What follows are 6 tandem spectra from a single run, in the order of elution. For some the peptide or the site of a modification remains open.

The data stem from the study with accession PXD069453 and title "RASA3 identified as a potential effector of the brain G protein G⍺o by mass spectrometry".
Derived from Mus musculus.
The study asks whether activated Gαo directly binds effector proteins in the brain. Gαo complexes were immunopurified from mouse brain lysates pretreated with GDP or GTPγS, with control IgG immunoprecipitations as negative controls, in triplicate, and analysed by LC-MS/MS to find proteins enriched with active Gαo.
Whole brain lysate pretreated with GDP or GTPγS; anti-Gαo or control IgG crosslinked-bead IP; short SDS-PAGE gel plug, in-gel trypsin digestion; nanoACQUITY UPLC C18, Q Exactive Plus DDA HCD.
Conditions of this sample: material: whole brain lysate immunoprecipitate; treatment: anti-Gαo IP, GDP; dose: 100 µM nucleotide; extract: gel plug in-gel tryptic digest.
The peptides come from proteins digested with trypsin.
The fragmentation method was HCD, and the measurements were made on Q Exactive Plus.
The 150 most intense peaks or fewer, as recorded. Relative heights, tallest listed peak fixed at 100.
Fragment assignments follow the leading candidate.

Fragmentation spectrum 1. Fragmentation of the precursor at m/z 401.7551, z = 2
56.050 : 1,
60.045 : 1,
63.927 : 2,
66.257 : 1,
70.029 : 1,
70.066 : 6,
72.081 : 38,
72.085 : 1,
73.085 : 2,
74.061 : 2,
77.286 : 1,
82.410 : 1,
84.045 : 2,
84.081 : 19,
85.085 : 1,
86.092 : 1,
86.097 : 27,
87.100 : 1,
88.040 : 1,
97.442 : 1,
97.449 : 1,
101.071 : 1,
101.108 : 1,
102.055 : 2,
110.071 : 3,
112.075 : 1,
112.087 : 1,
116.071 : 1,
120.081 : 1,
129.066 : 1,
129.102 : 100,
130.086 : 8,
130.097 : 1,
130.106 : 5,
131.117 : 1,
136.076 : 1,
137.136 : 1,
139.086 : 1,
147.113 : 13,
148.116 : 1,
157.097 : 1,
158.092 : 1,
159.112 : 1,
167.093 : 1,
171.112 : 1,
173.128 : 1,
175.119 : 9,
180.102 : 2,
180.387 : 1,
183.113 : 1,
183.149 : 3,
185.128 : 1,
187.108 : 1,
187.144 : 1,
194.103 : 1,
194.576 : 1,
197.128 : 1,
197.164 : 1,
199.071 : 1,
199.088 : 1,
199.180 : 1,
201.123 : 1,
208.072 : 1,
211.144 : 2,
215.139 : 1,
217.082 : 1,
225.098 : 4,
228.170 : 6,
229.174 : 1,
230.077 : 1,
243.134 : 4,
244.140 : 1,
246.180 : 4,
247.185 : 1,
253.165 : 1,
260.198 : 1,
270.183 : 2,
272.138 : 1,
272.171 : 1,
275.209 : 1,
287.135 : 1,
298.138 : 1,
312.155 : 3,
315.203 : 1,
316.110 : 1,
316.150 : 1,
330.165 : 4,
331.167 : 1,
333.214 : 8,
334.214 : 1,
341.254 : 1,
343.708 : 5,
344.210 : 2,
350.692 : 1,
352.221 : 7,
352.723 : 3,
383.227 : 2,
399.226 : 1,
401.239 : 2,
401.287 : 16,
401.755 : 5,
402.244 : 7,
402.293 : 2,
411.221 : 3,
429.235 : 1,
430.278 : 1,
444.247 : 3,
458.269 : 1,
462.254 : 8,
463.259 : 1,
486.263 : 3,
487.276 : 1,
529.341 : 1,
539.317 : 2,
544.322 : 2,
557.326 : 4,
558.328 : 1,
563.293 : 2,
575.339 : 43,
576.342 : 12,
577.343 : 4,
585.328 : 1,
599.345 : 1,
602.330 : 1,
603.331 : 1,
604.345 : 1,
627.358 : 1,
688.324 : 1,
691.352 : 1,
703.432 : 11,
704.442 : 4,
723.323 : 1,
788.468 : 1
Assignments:
* 60.045 = Imm-S
* 72.081 = Imm-V
* 73.085 = Imm-V 13C
* 84.045 = Imm-E-H2O
* 84.081 = Imm-K-NH3
* 85.085 = Imm-K-NH3 13C
* 86.097 = Imm-L/I
* 87.100 = Imm-L/I 13C
* 101.108 = Imm-K
* 102.055 = Imm-E
* 129.102 = y1-H2O
* 130.086 = y1-NH3
* 130.106 = y1-H2O 13C
* 147.113 = y1
* 148.116 = y1 13C
* 159.112 = SV-CO internal
* 187.108 = SV internal
* 199.071 = ES-H2O internal
* 211.144 = b2-NH3
* 215.139 = IE-CO internal
* 217.082 = ES internal
* 228.170 = b2
* 229.174 = b2 13C
* 243.134 = IE internal
* 244.140 = IE internal 13C
* 246.180 = y2
* 247.185 = y2 13C
* 298.138 = ESV-H2O internal
* 312.155 = IES-H2O internal
* 315.203 = y3-H2O
* 316.150 = ESV internal
* 330.165 = IES internal
* 331.167 = IES internal 13C
* 333.214 = y3
* 334.214 = y3 13C
* 341.254 = b3
* 343.708 = y6-NH3^2
* 344.210 = y6-NH3^2 13C
* 352.221 = y6^2
* 352.723 = y6^2 13C
* 401.755 = prec^2
* 429.235 = IESV internal
* 444.247 = y4-H2O
* 462.254 = y4
* 463.259 = y4 13C
* 539.317 = b5-H2O
* 557.326 = b5
* 558.328 = b5 13C
* 575.339 = y5
* 576.342 = y5 13C
* 577.343 = y5 13C2
* 703.432 = y6
* 704.442 = y6 13C
Sequence: VKIESVK
Match confidence: good
Alternatives: n/a
Modified residues: none; Observed mass: 801.496 Da

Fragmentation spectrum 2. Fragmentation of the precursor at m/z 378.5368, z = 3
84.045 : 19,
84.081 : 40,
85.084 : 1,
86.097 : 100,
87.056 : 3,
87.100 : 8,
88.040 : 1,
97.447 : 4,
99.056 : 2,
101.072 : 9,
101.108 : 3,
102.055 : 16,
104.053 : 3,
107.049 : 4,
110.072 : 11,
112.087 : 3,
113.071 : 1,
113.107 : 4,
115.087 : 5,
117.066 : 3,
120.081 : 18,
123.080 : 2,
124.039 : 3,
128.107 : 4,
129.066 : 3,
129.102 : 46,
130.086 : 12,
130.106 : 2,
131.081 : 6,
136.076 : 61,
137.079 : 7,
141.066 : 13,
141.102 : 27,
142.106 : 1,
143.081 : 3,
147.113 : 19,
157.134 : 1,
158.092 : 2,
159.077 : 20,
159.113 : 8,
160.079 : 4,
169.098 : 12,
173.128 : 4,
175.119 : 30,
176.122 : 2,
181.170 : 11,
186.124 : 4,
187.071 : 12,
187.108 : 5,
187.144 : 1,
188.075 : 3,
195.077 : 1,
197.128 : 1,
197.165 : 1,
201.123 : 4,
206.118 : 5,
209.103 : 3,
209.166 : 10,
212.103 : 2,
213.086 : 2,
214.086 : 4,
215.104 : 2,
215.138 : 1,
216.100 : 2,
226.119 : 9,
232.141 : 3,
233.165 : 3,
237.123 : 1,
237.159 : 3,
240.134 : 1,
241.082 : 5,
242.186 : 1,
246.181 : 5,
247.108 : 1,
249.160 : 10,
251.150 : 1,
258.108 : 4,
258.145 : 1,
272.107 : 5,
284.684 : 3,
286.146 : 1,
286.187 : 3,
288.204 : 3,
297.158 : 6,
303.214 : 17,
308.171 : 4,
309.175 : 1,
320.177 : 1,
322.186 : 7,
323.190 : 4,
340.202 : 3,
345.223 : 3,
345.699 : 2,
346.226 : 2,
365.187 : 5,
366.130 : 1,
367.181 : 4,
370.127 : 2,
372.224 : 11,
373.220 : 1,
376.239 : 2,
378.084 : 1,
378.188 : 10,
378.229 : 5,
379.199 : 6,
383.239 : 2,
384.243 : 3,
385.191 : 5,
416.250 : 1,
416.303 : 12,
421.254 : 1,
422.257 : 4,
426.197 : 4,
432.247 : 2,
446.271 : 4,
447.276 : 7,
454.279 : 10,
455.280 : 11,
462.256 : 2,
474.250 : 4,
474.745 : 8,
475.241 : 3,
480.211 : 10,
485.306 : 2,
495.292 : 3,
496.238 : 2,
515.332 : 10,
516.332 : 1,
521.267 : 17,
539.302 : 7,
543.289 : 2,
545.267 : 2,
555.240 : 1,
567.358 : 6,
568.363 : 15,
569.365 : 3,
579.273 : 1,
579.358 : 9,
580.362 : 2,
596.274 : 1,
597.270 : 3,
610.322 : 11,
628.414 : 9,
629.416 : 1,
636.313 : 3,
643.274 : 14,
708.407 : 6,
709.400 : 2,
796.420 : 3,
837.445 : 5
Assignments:
* 84.045 = Imm-E-H2O
* 84.081 = Imm-K-NH3
* 85.084 = Imm-K-NH3 13C
* 86.097 = Imm-L/I
* 87.100 = Imm-L/I 13C
* 101.072 = Imm-Q
* 101.108 = Imm-K
* 102.055 = Imm-E
* 112.087 = Imm-R-NH3
* 136.076 = Imm-Y
* 137.079 = Imm-Y 13C
* 141.102 = a2
* 142.106 = a2 13C
* 158.092 = y1-NH3
* 169.098 = b2
* 175.119 = y1
* 176.122 = y1 13C
* 286.187 = y2-NH3
* 297.158 = b3
* 303.214 = y2
* 345.699 = y5-H2O^2
* 416.303 = y3
* 426.197 = b4
* 474.250 = y7-H2O^2
* 474.745 = y7-NH3^2
* 555.240 = b5
* 579.358 = y4
* 580.362 = y4 13C
* 708.407 = y5
* 837.445 = y6
Sequence: (+26.02)-AAQEEYIKR
Match confidence: good
Alternatives: n/a
Modified residues: an acetaldehyde adduct on the N-terminus; Observed mass: 1132.589 Da

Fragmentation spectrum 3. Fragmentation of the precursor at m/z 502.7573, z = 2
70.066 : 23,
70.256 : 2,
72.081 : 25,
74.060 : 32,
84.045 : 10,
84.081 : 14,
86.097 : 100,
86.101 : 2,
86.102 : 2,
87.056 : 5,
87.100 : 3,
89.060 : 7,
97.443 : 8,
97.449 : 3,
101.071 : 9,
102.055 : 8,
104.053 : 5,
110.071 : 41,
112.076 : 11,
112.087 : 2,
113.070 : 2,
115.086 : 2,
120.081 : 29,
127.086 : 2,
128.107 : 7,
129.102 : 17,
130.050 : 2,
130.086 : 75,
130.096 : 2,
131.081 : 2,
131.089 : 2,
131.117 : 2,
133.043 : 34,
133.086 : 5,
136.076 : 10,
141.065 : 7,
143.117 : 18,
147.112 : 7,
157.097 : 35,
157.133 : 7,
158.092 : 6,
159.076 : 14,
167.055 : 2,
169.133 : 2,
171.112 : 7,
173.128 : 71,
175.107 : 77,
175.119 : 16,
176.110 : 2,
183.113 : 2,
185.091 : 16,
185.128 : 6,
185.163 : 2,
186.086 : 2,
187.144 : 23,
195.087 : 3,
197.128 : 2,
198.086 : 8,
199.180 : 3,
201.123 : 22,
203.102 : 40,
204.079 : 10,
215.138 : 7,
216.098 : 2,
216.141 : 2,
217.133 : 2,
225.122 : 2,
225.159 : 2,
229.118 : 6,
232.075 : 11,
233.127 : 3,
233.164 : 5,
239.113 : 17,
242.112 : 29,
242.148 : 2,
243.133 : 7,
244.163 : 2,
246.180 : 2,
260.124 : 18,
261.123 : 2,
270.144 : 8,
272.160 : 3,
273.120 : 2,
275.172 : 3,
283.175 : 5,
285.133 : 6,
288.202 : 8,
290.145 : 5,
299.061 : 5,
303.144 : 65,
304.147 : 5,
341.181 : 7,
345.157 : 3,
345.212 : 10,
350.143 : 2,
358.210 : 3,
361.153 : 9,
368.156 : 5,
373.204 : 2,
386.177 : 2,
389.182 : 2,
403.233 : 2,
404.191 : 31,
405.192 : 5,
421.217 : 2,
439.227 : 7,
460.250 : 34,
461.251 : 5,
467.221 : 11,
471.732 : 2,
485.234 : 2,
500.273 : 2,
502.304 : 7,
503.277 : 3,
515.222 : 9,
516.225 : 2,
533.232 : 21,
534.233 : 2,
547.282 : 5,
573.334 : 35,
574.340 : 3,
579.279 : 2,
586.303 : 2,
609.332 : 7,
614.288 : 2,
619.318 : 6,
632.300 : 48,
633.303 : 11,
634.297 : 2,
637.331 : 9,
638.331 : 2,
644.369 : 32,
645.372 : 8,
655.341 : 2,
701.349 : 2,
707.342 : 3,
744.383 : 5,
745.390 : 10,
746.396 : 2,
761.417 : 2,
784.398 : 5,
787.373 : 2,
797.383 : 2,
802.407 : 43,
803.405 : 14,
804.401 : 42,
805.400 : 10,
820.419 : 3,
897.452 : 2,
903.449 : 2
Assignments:
* 72.081 = Imm-V
* 74.060 = a1
* 84.045 = Imm-E-H2O
* 86.097 = Imm-L/I
* 102.055 = Imm-E
* 110.071 = Imm-H
* 120.081 = Imm-F
* 131.081 = TG-CO internal
* 141.065 = TG-H2O internal
* 143.117 = GI-CO internal
* 159.076 = TG internal
* 171.112 = GI internal
* 175.107 = a2
* 176.110 = a2 13C
* 185.091 = b2-H2O
* 201.123 = VE-CO internal
* 203.102 = b2
* 229.118 = VE internal
* 239.113 = TH internal
* 242.112 = b3-H2O
* 260.124 = b3
* 272.160 = TGI internal
* 285.133 = y2-H2O
* 303.144 = y2
* 304.147 = y2 13C
* 345.212 = a4
* 350.143 = ETH-H2O internal
* 368.156 = ETH internal
* 373.204 = b4
* 386.177 = y3-H2O
* 404.191 = y3
* 405.192 = y3 13C
* 467.221 = VETH internal
* 515.222 = y4-H2O
* 516.225 = y4-H2O 13C
* 533.232 = y4
* 534.233 = y4 13C
* 614.288 = y5-H2O
* 632.300 = y5
* 633.303 = y5 13C
* 745.390 = y6
* 746.396 = y6 13C
* 784.398 = y7-H2O
* 802.407 = y7
* 803.405 = y7 13C
* 903.449 = y8
Sequence: TTGIVETHF
Match confidence: firm
Alternatives: n/a
Modified residues: none; Observed mass: 1003.500 Da; Peptide ends: one end was not made by the enzyme

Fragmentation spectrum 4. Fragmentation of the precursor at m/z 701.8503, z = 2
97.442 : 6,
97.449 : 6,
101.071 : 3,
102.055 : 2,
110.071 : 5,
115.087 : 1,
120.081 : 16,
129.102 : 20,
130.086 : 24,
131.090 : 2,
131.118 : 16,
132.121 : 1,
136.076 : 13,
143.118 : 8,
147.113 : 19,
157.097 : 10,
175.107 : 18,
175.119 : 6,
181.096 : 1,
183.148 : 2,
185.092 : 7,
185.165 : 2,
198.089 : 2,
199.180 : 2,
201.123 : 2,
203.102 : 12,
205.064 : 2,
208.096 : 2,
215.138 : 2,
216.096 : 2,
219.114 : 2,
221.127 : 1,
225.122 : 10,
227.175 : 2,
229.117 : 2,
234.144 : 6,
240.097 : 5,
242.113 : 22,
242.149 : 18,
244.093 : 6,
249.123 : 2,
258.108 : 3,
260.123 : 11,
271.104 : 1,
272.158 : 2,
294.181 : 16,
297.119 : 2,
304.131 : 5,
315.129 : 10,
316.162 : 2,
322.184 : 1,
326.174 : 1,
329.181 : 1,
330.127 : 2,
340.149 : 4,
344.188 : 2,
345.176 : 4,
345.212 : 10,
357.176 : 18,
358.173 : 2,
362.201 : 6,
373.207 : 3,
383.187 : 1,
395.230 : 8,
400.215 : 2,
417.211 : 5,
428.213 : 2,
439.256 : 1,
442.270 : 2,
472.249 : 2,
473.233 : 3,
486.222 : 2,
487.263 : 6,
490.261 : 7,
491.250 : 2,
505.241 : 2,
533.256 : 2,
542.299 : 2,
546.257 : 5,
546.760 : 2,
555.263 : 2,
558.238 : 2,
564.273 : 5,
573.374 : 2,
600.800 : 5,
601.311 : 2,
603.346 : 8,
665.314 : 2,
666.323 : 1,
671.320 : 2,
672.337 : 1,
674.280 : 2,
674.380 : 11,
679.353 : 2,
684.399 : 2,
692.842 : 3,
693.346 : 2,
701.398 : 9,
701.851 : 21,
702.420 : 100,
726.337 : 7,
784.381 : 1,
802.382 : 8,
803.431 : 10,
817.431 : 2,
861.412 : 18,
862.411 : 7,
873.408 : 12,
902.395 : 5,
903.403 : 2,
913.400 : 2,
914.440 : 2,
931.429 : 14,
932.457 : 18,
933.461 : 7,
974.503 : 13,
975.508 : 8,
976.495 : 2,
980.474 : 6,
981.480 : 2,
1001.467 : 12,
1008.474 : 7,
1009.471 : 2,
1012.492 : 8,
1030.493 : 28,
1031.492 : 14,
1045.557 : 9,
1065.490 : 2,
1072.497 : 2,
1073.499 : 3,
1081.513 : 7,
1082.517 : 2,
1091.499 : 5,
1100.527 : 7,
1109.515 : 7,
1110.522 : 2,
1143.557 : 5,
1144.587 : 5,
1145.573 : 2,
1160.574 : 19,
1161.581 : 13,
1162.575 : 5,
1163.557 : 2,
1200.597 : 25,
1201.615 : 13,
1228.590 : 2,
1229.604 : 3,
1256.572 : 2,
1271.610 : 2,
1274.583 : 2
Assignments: none made
Sequence: not identified
Observed mass: 1401.686 Da

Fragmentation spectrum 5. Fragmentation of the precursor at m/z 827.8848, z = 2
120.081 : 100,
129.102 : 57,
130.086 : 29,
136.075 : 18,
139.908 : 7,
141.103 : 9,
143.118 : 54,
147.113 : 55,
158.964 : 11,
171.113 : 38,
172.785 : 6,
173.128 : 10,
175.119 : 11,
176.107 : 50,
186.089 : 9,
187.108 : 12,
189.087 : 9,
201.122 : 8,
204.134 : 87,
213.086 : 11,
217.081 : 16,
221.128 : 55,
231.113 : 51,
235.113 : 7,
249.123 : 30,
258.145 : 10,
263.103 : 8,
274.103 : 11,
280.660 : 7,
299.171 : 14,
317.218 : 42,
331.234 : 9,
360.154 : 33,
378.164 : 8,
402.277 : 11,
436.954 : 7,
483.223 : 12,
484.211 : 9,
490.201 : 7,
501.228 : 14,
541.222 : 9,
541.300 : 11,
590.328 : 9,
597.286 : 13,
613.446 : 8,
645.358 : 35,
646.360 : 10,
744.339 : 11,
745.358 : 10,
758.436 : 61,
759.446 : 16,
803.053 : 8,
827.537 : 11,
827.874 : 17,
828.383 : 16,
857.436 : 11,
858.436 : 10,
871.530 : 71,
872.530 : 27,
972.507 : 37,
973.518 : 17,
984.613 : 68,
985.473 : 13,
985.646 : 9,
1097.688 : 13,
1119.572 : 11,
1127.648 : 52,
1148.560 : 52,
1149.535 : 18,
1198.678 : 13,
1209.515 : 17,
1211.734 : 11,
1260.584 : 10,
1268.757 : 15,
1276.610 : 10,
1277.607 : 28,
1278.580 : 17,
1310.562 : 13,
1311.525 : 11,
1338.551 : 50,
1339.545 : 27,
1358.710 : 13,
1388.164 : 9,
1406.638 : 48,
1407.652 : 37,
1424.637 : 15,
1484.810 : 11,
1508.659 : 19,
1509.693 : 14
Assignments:
* 120.081 = Imm-F
* 129.102 = y1-H2O
* 130.086 = y1-NH3
* 136.075 = Imm-Y
* 143.118 = LG-CO internal
* 147.113 = y1
* 171.113 = LG internal
* 187.108 = y2-NH3
* 204.134 = y2
* 221.128 = a2
* 231.113 = b2-H2O
* 249.123 = b2
* 317.218 = y3
* 360.154 = b3-H2O
* 378.164 = b3
* 597.286 = y5
* 857.436 = y7
* 858.436 = y7 13C
* 1148.560 = y9
* 1209.515 = b9
* 1260.584 = y10-NH3
* 1277.607 = y10
* 1310.562 = a10
* 1338.551 = b10
* 1339.545 = b10 13C
* 1406.638 = y11
* 1407.652 = y11 13C
* 1508.659 = b12
Sequence: FTEEYQLFEELGK and a sodium ion in place of a proton (+21.982 Da), position not fixed by the fragments
Match confidence: good
Alternatives: n/a
Organism: Mus musculus; Observed mass: 1653.755 Da

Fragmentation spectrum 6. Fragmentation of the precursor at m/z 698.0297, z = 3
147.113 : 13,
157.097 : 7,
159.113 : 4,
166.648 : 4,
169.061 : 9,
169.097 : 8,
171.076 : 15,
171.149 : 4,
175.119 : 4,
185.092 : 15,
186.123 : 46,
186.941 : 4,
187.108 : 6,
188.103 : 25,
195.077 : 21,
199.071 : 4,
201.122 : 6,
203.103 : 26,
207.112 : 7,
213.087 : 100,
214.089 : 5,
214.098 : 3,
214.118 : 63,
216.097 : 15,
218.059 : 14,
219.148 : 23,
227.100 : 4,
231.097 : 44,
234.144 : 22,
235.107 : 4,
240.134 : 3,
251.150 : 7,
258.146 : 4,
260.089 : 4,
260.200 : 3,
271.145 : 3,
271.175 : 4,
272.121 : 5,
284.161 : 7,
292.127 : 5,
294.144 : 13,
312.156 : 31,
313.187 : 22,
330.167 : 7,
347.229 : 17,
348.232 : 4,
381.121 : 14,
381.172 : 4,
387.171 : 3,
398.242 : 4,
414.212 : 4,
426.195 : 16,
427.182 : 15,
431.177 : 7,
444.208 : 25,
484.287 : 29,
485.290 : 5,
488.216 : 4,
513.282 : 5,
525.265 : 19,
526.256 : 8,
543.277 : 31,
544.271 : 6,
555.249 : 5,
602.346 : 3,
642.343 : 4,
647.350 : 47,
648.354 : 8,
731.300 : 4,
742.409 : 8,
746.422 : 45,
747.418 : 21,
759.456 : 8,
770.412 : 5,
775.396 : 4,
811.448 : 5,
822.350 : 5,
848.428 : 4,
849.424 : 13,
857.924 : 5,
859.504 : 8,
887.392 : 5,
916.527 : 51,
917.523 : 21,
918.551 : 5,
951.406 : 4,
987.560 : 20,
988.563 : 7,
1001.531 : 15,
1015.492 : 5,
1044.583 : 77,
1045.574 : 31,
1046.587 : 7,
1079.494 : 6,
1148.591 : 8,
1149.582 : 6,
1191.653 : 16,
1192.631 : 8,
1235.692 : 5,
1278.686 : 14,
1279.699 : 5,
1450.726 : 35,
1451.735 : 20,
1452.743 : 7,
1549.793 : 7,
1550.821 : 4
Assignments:
* 147.113 = y1
* 157.097 = VG internal
* 159.113 = SV-CO internal
* 169.097 = SV-H2O internal
* 186.123 = VN-CO internal
* 187.108 = SV internal
* 201.122 = LS internal
* 203.103 = a2
* 207.112 = SF-CO internal
* 213.087 = b2-H2O
* 214.089 = b2-H2O 13C
* 214.118 = VN internal
* 231.097 = b2
* 234.144 = y2
* 235.107 = SF internal
* 251.150 = HL internal
* 260.089 = GDS internal
* 272.121 = VGD internal
* 292.127 = SFG internal
* 312.156 = b3-H2O
* 313.187 = VNV internal
* 330.167 = b3
* 347.229 = y3
* 348.232 = y3 13C
* 414.212 = YHL internal
* 426.195 = b4-H2O
* 427.182 = b4-NH3
* 444.208 = b4
* 484.287 = y4
* 485.290 = y4 13C
* 513.282 = IVYH internal
* 525.265 = b5-H2O
* 526.256 = b5-NH3
* 543.277 = b5
* 642.343 = b6
* 647.350 = y5
* 648.354 = y5 13C
* 746.422 = y6
* 775.396 = y15^2
* 859.504 = y7
* 916.527 = y8
* 917.523 = y8 13C
* 987.560 = y9
* 988.563 = y9 13C
* 1044.583 = y10
* 1191.653 = y11
* 1278.686 = y12
* 1279.699 = y12 13C
* 1450.726 = y14
* 1451.735 = y14 13C
* 1452.743 = y14 13C2
* 1549.793 = y15
Sequence: (+42.01)-TSVNVVGDSFGAGIVYHLSK
Match confidence: fair
Alternatives: n/a
Observed mass: 2091.067 Da